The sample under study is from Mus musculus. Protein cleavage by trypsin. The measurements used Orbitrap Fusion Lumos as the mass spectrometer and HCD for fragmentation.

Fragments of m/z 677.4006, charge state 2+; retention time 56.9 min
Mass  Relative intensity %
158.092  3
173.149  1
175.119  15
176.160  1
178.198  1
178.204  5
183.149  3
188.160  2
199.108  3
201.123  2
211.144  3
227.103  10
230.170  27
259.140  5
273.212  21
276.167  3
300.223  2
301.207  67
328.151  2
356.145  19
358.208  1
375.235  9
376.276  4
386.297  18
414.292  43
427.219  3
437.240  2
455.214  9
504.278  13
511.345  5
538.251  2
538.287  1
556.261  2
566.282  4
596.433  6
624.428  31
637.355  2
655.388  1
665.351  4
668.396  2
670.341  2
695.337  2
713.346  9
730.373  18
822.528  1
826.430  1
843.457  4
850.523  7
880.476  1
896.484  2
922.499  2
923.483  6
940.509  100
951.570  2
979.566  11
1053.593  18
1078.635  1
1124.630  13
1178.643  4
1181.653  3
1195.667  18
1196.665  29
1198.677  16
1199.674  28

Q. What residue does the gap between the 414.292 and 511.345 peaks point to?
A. The gap comes to 97.053. The residue that fits is proline (P), residue mass 97.053.

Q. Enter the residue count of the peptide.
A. 10 residues.

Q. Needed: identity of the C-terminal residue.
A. R, that is, arginine.

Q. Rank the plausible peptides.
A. [TMT6plex]-AIPLPEEVTR 99%

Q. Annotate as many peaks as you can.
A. y(1)-NH3 (158.092); y(1) (175.119); internal IP-CO (183.149); internal PE-CO (199.108); internal VT (201.123); internal IP (211.144); internal PE (227.103); tag ion (230.170); y(2)-NH3 (259.140); a(1) (273.212); y(2) (276.167); b(1) (301.207); internal PEE (356.145); y(3)-NH3 (358.208); y(3) (375.235); a(2) (386.297); b(2) (414.292); internal PLPE (437.240); internal PEEV (455.214); y(4) (504.278); b(3) (511.345); internal PEEVT (556.261); internal PLPEE (566.282); a(4) (596.433); b(4) (624.428); internal PLPEEV (665.351); parent-H2O²⁺ (668.396); y(6)-NH3 (713.346); y(6) (730.373); a(6) (822.528); y(7)-NH3 (826.430); y(7) (843.457); b(6) (850.523); y(8)-H2O (922.499); y(8)-NH3 (923.483); y(8) (940.509); a(7) (951.570); b(7) (979.566); y(9) (1053.593); b(8) (1078.635)

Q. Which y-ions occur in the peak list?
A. y1, y2, y3, y4, y6, y7, y8 and y9.

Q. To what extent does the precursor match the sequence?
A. theoretical_mz=677.4006; error=0.0 ppm.

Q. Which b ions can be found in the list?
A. b1, b2, b3, b4, b6, b7 and b8.